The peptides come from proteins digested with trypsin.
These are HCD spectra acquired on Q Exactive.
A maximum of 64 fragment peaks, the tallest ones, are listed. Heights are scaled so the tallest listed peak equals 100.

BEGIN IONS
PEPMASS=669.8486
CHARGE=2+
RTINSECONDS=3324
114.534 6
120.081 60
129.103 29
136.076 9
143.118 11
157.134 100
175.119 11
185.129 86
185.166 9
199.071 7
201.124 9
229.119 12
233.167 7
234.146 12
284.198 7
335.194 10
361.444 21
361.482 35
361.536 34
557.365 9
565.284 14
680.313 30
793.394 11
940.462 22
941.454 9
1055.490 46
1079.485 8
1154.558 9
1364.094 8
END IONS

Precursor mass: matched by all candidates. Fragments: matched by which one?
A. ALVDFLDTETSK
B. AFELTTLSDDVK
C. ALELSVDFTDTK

(A)
Matched ions (b and y): 10 for A, 0 for B and 2 for C.

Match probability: 99%
Fragment ions:
234.146: y2
335.194: y3
565.284: y5
680.313: y6
793.394: y7
940.462: y8
1055.490: y9
1154.558: y10
185.129: b2
284.198: b3
129.103: y1-H2O
157.134: a2
201.124: internal LD-CO
229.119: internal LD
120.081: imm F